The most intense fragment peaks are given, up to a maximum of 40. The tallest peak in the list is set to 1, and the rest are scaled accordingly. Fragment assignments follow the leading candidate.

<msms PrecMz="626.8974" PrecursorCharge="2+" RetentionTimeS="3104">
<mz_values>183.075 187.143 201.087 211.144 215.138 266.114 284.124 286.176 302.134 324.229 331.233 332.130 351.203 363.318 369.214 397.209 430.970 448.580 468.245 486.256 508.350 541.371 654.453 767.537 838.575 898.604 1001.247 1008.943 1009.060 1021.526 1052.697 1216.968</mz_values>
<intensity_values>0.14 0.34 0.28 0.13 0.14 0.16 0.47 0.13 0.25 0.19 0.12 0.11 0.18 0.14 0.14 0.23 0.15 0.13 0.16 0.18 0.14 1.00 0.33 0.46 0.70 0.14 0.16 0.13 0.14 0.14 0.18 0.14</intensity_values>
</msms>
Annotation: {"541.371": "y5", "838.575": "y8", "284.124": "b3-H2O", "767.537": "y7", "187.143": "int. TL-CO", "654.453": "y6", "201.087": "b2", "302.134": "b3", "397.209": "b4-H2O", "324.229": "int. LIP", "1052.697": "y10", "486.256": "b5", "468.245": "b5-H2O", "215.138": "int. TL", "183.075": "b2-H2O", "211.144": "int. IP", "286.176": "int. ATL", "331.233": "y3"}
What it could be: {"EATLALIPLLAK": "very strong"}
Modifications: none
Molecular formula: C59H105N13O16
Error: +0.0 ppm
Backbone bonds with an ion: 7 of 11
Protein: GB1/RHD3-type G domain-containing protein (SEY1, G0RYQ1)
Protein positions: 643-654
Organism: Chaetomium thermophilum
Neutral mass: 1251.780 Da
Order not shown by the fragments: E1-A2, P8-L9, L10-K12

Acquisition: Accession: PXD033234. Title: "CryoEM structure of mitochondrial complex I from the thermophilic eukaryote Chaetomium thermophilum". The sample derives from Thermochaetoides thermophila. Conditions of this sample: material: purified mitochondrial complex I. Peptides were generated by digestion with trypsin. Measured on Orbitrap Fusion Lumos (HCD).